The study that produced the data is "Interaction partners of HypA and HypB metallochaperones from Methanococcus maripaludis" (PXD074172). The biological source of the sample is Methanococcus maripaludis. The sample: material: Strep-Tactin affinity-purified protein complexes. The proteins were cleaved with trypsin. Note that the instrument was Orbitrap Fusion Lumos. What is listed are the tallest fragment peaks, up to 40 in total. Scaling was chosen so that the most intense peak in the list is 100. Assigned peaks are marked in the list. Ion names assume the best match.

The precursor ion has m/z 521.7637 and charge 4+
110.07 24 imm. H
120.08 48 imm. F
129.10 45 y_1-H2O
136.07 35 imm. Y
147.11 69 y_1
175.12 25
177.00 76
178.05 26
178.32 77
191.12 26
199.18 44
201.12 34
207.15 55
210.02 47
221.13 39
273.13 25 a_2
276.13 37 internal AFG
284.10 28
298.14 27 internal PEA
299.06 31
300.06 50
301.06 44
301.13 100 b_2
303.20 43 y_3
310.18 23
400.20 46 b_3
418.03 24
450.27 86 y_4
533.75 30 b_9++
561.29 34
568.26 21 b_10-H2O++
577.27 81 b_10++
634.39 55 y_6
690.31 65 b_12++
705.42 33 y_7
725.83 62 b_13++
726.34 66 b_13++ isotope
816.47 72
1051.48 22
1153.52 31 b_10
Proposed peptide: YHVGSELHE(me)SPEALAFGVK - 45%; YHVGSE(me)LHESPEALAFGVK - 40%
Positional isomers that this scan does not fully resolve.
Observed mass: 2083.026 Da